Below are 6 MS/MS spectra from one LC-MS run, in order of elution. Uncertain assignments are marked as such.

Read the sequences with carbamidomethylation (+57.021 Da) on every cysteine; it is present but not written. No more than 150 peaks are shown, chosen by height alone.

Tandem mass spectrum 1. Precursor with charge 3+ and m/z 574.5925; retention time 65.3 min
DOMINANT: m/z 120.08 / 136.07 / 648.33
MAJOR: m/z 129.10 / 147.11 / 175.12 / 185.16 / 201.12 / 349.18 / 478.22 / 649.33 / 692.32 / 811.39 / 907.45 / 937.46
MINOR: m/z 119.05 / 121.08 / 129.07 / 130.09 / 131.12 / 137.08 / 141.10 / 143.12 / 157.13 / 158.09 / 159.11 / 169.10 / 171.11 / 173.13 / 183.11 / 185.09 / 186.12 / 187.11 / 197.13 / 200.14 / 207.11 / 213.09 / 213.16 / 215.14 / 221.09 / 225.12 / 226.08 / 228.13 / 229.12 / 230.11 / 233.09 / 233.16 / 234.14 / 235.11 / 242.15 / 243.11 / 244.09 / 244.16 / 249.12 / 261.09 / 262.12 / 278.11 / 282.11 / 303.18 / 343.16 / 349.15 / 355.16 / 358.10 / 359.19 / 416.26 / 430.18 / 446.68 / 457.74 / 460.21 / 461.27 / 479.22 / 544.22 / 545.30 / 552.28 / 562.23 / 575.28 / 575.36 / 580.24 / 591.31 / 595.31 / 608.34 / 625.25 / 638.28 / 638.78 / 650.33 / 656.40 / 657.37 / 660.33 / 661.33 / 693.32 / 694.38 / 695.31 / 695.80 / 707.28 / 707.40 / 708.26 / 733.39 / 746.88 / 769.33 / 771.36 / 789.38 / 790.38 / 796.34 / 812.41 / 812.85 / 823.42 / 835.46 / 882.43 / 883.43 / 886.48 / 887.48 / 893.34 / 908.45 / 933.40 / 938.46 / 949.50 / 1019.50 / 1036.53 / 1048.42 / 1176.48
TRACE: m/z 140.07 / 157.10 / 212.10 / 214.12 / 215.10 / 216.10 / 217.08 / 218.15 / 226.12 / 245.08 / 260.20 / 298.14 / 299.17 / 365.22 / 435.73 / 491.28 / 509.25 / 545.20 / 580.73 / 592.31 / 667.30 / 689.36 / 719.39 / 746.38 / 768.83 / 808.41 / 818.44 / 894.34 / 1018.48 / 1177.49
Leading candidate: QTSMNYNAYGLESSR selected as M+1
ID confidence: very high, 99%
Alternatives: none
Mods: none
Cleavages seen: 9 of 14
From protein: Keratin, type II cytoskeletal 8-like (LOC115583920, A0A671XHD7)
Residues the ladder does not order: Q1-T2, S3-N5, Y6-N7
Peak assignments: 136.07 = immonium Y; 648.33 = y6; 811.39 = y7; 175.12 = y1; 478.22 = y4; 649.33 = y6+i; 349.18 = y3; 591.31 = y5; 882.43 = y8; 562.23 = b5; 158.09 = y1-NH3; 137.08 = immonium Y+i; 349.15 = int(YNA); 544.22 = b5-H2O; 708.26 = b6-NH3; 893.34 = b8-NH3; 479.22 = y4+i; 883.43 = y8+i; 213.09 = b2-NH3; 230.11 = b2; 460.21 = y4-H2O; 650.33 = y6+2i; 430.18 = b4-H2O; 707.28 = b6-H2O; 212.10 = b2-H2O; 894.34 = b8-NH3+i; 592.31 = y5+i; 545.20 = b5-NH3

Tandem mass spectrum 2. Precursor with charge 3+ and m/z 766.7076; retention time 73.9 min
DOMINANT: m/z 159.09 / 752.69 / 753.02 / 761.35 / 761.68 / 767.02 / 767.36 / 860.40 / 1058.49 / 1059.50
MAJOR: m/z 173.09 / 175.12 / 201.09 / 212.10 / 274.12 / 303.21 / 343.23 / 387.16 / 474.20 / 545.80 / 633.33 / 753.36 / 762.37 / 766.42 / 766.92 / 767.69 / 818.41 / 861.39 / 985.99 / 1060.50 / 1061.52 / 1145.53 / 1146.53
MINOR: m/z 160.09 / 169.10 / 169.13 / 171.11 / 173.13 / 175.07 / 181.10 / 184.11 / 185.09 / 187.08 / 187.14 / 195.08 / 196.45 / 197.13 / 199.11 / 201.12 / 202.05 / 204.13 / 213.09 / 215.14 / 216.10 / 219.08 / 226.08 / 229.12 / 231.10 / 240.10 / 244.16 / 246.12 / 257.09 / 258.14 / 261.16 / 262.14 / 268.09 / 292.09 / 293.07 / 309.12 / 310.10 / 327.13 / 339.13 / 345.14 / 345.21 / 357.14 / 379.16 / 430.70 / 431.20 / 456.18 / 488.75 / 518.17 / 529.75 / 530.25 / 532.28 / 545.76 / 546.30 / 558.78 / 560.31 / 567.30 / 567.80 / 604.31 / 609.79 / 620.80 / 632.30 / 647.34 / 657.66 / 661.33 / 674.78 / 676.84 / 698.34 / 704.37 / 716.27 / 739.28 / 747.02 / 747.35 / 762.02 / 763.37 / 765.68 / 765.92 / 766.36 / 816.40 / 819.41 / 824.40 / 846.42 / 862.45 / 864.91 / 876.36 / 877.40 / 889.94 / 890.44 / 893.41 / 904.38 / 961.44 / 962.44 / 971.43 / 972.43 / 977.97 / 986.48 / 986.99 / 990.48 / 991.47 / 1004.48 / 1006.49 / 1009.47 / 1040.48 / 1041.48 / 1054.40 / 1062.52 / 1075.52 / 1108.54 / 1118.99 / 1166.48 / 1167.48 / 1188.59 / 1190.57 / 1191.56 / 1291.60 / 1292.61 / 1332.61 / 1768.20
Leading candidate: NPDPNIQNLTEAEVETGGDKR selected as M+1
ID confidence: very high, 99%
Alternatives: none
Mods: none
Cleavages seen: 11 of 20
From protein: GRIP and coiled-coil domain-containing protein 1 (GCC1, A0A671UDI2)
Residues the ladder does not order: N1-P2, P4-N8, E11-A12, E13-V14, G17-D19
Peak assignments: 761.35 = b7-H2O; 303.21 = y2; 212.10 = b2; 762.37 = y7; 175.12 = y1; 985.99 = y18^2; 633.33 = y6; 1291.60 = y12; 195.08 = b2-NH3; 990.48 = y9; 1190.57 = y11; 310.10 = b3-NH3; 327.13 = b3; 1292.61 = y12+i; 986.48 = y18^2+i; 763.37 = y7+i; 893.41 = b8; 532.28 = y5; 986.99 = y18^2+2i; 216.10 = int(TGG); 345.14 = int(ETGG); 184.11 = a2; 1006.49 = b9; 657.66 = y18^3; 309.12 = b3-H2O

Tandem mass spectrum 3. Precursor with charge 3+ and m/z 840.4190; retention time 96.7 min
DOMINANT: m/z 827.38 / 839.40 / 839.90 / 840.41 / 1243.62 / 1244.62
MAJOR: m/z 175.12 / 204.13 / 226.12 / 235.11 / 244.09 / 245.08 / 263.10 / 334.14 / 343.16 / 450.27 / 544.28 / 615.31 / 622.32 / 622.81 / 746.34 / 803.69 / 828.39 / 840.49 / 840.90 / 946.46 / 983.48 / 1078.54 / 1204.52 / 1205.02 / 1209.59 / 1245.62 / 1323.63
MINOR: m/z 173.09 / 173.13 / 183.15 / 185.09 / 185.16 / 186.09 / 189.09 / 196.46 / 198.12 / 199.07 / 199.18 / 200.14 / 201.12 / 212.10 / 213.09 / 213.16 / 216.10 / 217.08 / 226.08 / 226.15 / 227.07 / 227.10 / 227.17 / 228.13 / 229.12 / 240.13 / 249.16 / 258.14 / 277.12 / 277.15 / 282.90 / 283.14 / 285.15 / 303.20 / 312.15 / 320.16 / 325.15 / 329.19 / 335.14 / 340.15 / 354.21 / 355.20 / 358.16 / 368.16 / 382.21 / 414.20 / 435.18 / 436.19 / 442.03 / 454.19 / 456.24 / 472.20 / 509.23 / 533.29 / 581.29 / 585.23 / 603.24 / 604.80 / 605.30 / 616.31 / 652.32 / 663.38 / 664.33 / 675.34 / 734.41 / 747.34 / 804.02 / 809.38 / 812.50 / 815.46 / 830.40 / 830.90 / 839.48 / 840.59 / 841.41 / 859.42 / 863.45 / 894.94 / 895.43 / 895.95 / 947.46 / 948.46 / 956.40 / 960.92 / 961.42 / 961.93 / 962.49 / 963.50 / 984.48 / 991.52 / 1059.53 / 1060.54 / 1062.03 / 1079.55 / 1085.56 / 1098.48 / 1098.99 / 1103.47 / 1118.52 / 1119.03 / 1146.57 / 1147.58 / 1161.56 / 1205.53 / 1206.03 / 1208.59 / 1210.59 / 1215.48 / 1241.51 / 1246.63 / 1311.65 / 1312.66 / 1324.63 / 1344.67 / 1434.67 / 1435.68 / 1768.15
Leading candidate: GILGNFEPKEPEPQGVPDGPGEGAK
ID confidence: high, 90%
Alternatives: none
Mods: none
Cleavages seen: 7 of 24
From protein: Polypeptide N-acetylgalactosaminyltransferase (GALNT7, A0A671V8W3)
Residues the ladder does not order: G1-L3, G4-E7, P8-E10, P11-E12, P13-Q14, G15-V16, P17-D18, G19-K25
Peak assignments: 827.38 = y9; 615.31 = y7; 828.39 = y9+i; 983.48 = y11; 1311.65 = b12; 414.20 = y9^2; 201.12 = y2-NH3; 1312.66 = b12+i; 604.80 = y13^2; 1434.67 = y15; 1208.59 = y13; 894.94 = y18^2; 616.31 = y7+i; 1435.68 = y15+i; 984.48 = y11+i; 809.38 = y9-H2O; 1118.52 = y22^2; 605.30 = y13^2+i; 895.43 = y18^2+i; 258.14 = y3-NH3; 1119.03 = y22^2+i; 200.14 = y2-H2O; 1085.56 = b10

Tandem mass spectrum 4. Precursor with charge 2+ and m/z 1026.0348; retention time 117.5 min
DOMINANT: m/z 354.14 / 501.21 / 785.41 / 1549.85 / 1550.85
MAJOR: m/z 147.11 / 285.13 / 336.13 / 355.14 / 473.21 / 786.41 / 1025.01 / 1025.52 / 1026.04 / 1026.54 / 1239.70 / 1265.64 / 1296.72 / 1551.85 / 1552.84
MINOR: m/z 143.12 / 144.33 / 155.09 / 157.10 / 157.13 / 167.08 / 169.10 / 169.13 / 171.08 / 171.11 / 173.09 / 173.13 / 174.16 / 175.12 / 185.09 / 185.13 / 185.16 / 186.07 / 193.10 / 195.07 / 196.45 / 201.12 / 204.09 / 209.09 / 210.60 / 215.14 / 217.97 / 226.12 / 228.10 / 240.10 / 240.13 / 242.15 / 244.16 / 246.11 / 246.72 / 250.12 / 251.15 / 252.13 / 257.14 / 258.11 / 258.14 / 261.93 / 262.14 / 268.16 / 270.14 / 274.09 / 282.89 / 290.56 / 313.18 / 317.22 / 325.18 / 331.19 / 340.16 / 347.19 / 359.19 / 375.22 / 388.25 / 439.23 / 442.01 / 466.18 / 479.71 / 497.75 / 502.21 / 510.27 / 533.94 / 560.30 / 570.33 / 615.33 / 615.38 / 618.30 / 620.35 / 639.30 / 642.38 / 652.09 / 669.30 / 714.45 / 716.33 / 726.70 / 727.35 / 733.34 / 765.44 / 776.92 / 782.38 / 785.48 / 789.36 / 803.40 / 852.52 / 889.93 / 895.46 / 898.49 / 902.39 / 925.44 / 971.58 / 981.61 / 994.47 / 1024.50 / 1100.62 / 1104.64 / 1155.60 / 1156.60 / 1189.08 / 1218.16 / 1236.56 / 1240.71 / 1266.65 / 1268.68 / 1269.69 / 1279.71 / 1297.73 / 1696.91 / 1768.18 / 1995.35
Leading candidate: SEHFPALLEAGLPQNVAEK selected as M+1
ID confidence: very high, 99%
Alternatives: none
Mods: none
Cleavages seen: 10 of 18
From protein: Synaptotagmin binding, cytoplasmic RNA interacting protein (SYNCRIP, A0A671U0E9)
Residues the ladder does not order: S1-H3, P5-A6, E9-G11, P13-Q14, N15-V16, A17-E18
Peak assignments: 354.14 = b3; 785.41 = y7; 1550.85 = y15+i; 1549.85 = y15; 501.21 = b4; 1025.52 = prec^2; 786.41 = y7+i; 473.21 = a4; 336.13 = b3-H2O; 1265.64 = b12; 355.14 = b3+i; 1551.85 = y15+2i; 147.11 = y1; 502.21 = b4+i; 439.23 = int(PQNV); 1268.68 = y12; 782.38 = b7; 340.16 = int(PQN); 1156.60 = y11+i; 1696.91 = y16; 895.46 = b8; 898.49 = y8; 1269.69 = y12+i; 560.30 = y5; 639.30 = int(PQNVAE); 1155.60 = y11; 1266.65 = b12+i; 258.11 = int(EAG); 510.27 = int(PQNVA); 258.14 = y2-H2O; 242.15 = int(AGL); 347.19 = y3; 669.30 = b6; 268.16 = int(GLP); 240.10 = int(EAG-H2O)

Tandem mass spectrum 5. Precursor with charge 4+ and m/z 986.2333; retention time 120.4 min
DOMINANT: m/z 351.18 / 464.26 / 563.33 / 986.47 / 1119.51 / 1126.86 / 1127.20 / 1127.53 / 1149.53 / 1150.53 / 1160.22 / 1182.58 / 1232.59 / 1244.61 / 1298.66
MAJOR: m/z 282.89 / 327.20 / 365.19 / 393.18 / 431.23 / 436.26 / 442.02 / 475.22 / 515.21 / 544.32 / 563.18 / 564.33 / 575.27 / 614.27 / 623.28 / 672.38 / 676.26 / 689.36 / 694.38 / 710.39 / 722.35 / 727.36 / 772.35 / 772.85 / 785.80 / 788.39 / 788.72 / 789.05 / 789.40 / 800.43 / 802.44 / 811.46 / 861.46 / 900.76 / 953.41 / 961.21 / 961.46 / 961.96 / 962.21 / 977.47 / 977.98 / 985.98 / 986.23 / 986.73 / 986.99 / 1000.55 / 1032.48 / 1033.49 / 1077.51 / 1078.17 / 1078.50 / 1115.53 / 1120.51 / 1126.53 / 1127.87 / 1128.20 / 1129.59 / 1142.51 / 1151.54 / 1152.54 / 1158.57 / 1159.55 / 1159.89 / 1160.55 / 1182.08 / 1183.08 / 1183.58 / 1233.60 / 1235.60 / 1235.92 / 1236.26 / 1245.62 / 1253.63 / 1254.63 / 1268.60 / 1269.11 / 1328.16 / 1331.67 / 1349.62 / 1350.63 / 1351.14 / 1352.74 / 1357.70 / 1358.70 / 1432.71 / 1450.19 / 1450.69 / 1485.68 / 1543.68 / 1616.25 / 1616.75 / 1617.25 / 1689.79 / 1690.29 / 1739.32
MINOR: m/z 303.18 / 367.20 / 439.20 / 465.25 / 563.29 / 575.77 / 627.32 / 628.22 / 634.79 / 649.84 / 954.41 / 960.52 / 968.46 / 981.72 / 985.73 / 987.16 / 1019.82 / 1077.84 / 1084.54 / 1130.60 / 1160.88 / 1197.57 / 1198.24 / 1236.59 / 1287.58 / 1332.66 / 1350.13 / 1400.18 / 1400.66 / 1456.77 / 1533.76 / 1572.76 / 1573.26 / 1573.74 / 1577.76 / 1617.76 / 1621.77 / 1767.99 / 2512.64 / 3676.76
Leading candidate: VHNLVFSSSATVYGDPQ[Deamidated]RLPIDEQHPVGGCTNPYGK selected as M+1
ID confidence: moderate, 75%
Alternatives: VHNLVFSSSATVYGDPQRLPIDEQ[Deamidated]HPVGGCTNPYGK selected as M+1 [very low, 10%]; another sequence or form [very low, 15%]
From protein: UDP-glucose 4-epimerase (GALE, A0A671YU19)
Peak assignments (first sequence): 351.18 = b3; 464.26 = b4; 1149.53 = y11; 1127.53 = b11-NH3+i; 1150.53 = y11+i; 563.33 = b5; 1182.58 = y21^2; 985.98 = prec^4; 1151.54 = y11+2i; 1183.08 = y21^2+i; 1126.53 = b11-NH3; 1183.58 = y21^2+2i; 961.46 = y35^4+i; 986.23 = prec^4+i; 953.41 = y9; 710.39 = b6; 1616.25 = y30^2; 1450.19 = y26^2; 1235.60 = y34^3; 575.27 = y11^2; 1236.26 = y34^3+2i; 327.20 = int(NLV); 1268.60 = y23^2; 1616.75 = y30^2+i; 1689.79 = y31^2; 1269.11 = y23^2+i; 564.33 = b5+i; 1690.29 = y31^2+i; 772.85 = y14^2+i; 1617.25 = y30^2+2i; 961.21 = y35^4; 1152.54 = y11+3i; 436.26 = a4; 365.19 = int(HNL); 772.35 = y14^2; 1450.69 = y26^2+i; 1543.68 = y14; 1485.68 = y27^2; 1235.92 = y34^3+i; 1739.32 = b32^2; 1328.16 = b24^2; 575.77 = y11^2+i; 1577.76 = b15; 367.20 = y3; 954.41 = y9+i; 634.79 = y12-H2O^2; 1572.76 = y29^2; 1573.26 = y29^2+i; 1197.57 = y33^3; 1617.76 = y30^2+3i; 1236.59 = y34^3+3i; 981.72 = prec-NH3^4; 1019.82 = y28^3; 563.29 = b11-H2O^2

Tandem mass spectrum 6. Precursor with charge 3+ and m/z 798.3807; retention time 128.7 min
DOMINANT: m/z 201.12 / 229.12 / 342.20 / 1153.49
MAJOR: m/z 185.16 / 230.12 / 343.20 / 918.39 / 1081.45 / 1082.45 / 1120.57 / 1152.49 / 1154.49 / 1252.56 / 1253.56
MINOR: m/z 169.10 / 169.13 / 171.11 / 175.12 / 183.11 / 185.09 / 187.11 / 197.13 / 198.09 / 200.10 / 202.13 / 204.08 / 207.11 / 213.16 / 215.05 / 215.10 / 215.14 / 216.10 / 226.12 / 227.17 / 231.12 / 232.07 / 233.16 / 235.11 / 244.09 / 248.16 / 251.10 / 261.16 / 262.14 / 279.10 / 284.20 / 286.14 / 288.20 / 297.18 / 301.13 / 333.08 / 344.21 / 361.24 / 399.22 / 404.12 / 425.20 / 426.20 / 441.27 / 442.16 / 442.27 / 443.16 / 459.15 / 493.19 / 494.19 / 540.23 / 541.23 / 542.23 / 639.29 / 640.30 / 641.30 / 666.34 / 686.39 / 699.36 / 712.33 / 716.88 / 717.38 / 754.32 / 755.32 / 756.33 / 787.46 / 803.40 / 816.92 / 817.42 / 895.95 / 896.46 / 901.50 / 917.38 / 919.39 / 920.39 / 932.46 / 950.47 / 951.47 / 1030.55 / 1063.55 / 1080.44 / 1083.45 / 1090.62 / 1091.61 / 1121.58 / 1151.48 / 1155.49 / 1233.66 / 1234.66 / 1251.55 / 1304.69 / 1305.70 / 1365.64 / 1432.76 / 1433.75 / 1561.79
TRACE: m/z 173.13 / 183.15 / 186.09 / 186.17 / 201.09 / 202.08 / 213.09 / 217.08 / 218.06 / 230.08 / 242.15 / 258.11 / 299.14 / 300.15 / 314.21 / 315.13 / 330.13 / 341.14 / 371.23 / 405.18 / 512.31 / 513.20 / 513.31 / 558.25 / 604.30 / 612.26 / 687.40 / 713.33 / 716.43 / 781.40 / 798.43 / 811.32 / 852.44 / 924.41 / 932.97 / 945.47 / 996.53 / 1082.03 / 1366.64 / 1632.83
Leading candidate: ACGDAQSAAEGAALGLFHYDQLK
ID confidence: high, 90%
Alternatives: none
Mods: only the fixed ones
Cleavages seen: 14 of 22
From protein: Cytosol aminopeptidase (LAP3, A0A671YJU8)
Residues the ladder does not order: A1-C2, G3-D4, A5-Q6, G11-A12, Y19-K23
Peak assignments: 1120.57 = y9; 232.07 = b2; 803.40 = y6; 1233.66 = y10; 1121.58 = y9+i; 1304.69 = y11; 1432.76 = y13; 404.12 = b4; 895.95 = y17^2; 1433.75 = y13+i; 950.47 = y7; 1305.70 = y11+i; 951.47 = y7+i; 896.46 = y17^2+i; 666.34 = y5; 716.88 = y13^2; 1234.66 = y10+i; 204.08 = a2; 816.92 = y15^2; 817.42 = y15^2+i; 932.46 = y7-H2O; 1561.79 = y14; 717.38 = y13^2+i; 1063.55 = y8; 781.40 = y14^2; 852.44 = y16^2; 371.23 = y3-NH3; 1632.83 = y15

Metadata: The sample was sourced from Sparus aurata. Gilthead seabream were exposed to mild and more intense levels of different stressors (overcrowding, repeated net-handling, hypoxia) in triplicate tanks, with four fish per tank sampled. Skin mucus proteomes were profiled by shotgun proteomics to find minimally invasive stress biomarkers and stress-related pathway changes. Recorded for this sample: material: skin mucus; treatment: hypoxia. The digest was prepared with trypsin. Source instrument: Q Exactive.